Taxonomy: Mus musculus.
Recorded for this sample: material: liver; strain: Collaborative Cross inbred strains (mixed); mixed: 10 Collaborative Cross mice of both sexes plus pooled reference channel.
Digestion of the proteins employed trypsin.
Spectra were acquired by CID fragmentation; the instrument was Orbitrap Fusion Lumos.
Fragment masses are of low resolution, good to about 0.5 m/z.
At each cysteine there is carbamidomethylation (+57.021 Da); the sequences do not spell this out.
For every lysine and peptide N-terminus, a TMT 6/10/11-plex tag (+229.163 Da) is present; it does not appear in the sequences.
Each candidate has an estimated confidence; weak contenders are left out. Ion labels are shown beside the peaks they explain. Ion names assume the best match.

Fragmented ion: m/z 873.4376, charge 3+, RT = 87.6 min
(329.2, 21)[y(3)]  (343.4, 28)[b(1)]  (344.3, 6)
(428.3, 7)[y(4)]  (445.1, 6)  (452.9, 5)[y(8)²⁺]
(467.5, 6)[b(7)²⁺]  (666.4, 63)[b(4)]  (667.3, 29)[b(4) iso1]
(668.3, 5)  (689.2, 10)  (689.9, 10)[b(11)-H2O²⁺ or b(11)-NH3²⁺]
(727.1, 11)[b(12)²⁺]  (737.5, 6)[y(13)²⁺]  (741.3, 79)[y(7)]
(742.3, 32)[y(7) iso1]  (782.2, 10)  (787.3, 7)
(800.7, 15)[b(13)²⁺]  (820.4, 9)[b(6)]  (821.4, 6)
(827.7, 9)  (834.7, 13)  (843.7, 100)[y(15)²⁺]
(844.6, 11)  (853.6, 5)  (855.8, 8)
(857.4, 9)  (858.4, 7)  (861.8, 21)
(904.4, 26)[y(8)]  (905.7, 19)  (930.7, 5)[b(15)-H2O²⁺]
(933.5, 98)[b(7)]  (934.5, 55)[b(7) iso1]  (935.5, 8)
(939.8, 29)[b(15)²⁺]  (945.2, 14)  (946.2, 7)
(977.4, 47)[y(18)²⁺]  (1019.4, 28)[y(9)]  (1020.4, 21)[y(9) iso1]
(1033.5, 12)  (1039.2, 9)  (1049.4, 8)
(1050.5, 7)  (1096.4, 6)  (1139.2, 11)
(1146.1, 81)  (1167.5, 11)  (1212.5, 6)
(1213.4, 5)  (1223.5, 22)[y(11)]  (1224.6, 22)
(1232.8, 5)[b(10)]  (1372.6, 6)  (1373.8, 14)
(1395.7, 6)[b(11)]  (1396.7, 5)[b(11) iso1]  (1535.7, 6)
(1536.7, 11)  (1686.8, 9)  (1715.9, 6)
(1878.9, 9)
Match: LPPEPGLPDSYGFDYPTDVGPR
Reliability: almost certain
PTMs: only the fixed ones
Theoretical neutral mass: 2617.2903 Da
Mass error: +0.2 ppm
Cleavages seen: 13 of 21
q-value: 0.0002
Order not shown by the fragments: P2-E4, P5-G6, P8-D9, P16-D18, G20-R22